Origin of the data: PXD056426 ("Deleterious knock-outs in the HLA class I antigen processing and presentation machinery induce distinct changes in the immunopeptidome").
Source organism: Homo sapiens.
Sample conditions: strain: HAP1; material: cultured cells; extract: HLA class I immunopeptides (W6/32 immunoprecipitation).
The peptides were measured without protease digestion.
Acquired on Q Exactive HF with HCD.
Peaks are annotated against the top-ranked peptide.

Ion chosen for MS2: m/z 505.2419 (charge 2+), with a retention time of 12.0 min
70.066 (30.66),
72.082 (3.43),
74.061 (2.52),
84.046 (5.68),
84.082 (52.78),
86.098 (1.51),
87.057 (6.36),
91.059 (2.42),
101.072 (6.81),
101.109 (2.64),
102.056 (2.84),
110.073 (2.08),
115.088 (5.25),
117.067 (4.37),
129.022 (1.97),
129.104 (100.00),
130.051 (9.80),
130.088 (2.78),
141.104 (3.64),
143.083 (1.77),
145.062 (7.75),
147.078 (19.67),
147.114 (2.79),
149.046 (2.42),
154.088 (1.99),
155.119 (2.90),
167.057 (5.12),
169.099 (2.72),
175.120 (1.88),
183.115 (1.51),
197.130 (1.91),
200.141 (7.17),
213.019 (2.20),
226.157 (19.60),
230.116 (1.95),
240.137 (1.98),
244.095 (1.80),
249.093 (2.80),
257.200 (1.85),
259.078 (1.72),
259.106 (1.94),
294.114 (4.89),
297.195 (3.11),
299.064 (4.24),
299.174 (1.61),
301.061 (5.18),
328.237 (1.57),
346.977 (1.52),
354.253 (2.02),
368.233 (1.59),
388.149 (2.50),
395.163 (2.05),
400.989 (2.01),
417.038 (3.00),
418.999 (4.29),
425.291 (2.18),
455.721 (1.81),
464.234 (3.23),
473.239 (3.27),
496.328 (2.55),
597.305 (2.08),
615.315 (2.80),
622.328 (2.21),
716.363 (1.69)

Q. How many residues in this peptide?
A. Number of residues: 9.

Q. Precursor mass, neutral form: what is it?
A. The m/z less the proton mass (1.00728), all multiplied by 2, is 1008.469 Da.

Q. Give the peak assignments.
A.
mz,ion
147.078,y1
294.114,y2
395.163,y3
622.328,y5
145.062,b2
259.106,b3
388.149,b4
615.315,b6
716.363,b7
130.051,y1-17
230.116,y2-64
597.305,b6-18
117.067,a2
473.239,p-64^2
72.082,imm. V
74.061,imm. T
84.046,imm. E-18
84.082,imm. K-17
87.057,imm. N
101.072,imm. Q
101.109,imm. K
102.056,imm. E

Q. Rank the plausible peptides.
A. SGNEKVTM(ox)Q [high]

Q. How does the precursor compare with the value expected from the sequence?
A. m/z (calc) = 505.2346; error = +14.5 ppm.

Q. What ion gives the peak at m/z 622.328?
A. You are looking at y5 at m/z 622.328, which corresponds to the last 5 residues (KVTMQ), charge 1+.

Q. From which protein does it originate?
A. Keratin, type I cytoskeletal 25 (KRT25, Q7Z3Z0), residues 76 to 84; it is shared, with other genes numbering 4.